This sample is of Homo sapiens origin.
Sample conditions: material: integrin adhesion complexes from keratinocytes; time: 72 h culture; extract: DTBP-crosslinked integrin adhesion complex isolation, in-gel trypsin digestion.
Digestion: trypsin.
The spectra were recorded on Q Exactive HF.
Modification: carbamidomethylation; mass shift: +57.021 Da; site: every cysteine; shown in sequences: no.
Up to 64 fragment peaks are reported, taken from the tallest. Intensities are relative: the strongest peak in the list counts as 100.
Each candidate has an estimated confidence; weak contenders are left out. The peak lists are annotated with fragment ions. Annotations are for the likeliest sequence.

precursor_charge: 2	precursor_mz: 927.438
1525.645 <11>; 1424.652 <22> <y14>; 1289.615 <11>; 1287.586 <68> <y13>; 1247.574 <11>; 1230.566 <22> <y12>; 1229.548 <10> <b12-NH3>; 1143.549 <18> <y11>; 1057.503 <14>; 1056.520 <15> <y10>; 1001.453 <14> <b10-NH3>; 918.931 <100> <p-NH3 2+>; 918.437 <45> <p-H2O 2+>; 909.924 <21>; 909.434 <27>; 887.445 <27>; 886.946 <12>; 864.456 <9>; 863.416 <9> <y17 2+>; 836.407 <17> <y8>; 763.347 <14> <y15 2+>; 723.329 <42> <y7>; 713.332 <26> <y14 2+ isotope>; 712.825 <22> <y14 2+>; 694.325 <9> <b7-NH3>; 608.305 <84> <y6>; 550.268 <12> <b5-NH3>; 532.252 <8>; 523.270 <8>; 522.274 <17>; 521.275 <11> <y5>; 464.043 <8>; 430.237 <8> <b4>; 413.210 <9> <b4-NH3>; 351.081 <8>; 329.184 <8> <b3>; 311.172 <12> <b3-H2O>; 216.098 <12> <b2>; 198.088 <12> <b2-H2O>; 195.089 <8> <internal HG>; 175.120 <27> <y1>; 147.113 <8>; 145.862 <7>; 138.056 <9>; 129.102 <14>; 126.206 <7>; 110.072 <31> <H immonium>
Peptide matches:
1. QSLTHGSSGYIN[+0.9840]STGSTR [99%]
Monoisotopic mass: 1852.8551 Da; Intensity explained: 74%; Protein match: Collagen alpha-1(XVII) chain (COL17A1, Q9UMD9); Protein positions: 55-72; Protein's organism: Homo sapiens; Order not shown by the fragments: G9-Y10, T14-T17